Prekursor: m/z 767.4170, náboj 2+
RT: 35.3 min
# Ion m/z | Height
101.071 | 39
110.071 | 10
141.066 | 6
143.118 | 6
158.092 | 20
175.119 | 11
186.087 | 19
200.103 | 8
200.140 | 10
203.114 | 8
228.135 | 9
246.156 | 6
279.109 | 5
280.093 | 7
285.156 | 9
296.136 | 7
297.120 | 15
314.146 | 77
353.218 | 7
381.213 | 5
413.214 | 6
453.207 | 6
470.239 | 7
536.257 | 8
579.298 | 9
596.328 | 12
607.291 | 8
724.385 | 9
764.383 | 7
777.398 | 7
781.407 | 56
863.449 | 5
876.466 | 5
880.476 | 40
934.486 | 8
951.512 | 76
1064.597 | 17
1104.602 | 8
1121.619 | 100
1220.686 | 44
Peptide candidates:
  NAQVGIAVGQGGHVAR (confident, 99%)
Calculated monoisotopic mass: 1532.8172 Da; Precursor mass error: +1.5 ppm; Intensity explained: 90%; Backbone bonds with an ion: 11 of 15; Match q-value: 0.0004; Source protein: NAD(P)/FAD-dependent oxidoreductase (JK351_17155, A0A8T5C4U4); Residues: 192-207; Protein's organism: Haloferax volcanii
Interpreted peaks:
101.071 Imm-Q
110.071 Imm-H
158.092 a(2)
175.119 y(1)
186.087 b(2)
200.103 int(AQ)
200.140 int(QV-CO)
228.135 int(QV)
246.156 y(2)
285.156 int(QVG)
296.136 b(3)-H2O
297.120 b(3)-NH3
314.146 b(3)
413.214 b(4)
453.207 b(5)-NH3
470.239 b(5)
579.298 y(6)-NH3
596.328 y(6)
724.385 y(7)
764.383 y(8)-NH3
781.407 y(8)
863.449 y(9)-NH3
880.476 y(9)
934.486 y(10)-NH3
951.512 y(10)
1064.597 y(11)
1104.602 y(12)-NH3
1121.619 y(12)
1220.686 y(13)

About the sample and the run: Material from Haloferax volcanii was analysed. Recorded for this sample: material: cytoplasmic extract, nickel affinity eluate; extract: His6-tag co-affinity isolation, tryptic digest. Peptides were produced with trypsin as the protease. The measurements used LTQ Orbitrap Velos as the mass spectrometer and HCD for fragmentation.